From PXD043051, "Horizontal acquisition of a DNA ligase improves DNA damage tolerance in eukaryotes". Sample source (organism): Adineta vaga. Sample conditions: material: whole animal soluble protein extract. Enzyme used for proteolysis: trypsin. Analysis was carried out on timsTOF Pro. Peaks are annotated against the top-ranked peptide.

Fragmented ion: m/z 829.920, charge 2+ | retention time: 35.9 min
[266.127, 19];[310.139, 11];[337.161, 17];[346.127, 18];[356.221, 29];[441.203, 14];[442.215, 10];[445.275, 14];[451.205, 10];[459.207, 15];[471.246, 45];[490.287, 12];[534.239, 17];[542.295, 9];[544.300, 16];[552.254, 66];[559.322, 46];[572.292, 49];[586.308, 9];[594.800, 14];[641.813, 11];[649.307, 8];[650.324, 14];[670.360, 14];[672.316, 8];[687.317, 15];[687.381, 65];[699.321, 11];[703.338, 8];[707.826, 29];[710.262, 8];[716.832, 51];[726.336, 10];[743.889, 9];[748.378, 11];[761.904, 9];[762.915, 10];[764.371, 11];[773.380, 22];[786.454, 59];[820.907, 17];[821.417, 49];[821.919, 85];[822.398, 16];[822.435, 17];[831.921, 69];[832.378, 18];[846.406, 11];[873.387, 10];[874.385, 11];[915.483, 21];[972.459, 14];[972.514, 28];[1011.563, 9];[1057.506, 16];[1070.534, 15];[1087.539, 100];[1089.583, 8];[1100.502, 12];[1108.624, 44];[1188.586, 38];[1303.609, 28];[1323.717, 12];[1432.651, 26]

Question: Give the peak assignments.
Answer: 445.28 is y4; 559.32 is y5 +N; 687.38 is y6 +Q; 786.45 is y7 +V; 915.48 is y8 +E; 972.51 is y9 +G; 1087.54 is y10 +N(+0.98); 1188.59 is y11 +T; 594.80 is y11 2+; 1303.61 is y12 +D; 1432.65 is y13 +E; 716.83 is y13 2+; 773.38 is y14 2+ +L; 356.22 is b3 +LLE; 471.25 is b4 +D; 572.29 is b5 +T; 687.32 is b6 +N(+0.98); 873.39 is b8 +GE; 972.46 is b9 +V; 1100.50 is b10 +Q; 542.30 is y5-NH3; 670.36 is y6-NH3; 707.83 is y13-H2O 2+; 764.37 is y14-H2O 2+; 726.34 is b7-H2O; 544.30 is a5; 820.91 is parent-H2O 2+; 821.42 is parent-NH3 2+; 346.13 is EDT internal; 459.21 is LEDT internal; 821.92 is parent-NH3 2+ M+1; 874.39 is b8 M+1

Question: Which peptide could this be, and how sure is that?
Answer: LLEDTN(+0.98)GEVQNQAVK (0.99)

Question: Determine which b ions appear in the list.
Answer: b3, b4, b5, b6, b8, b9 and b10.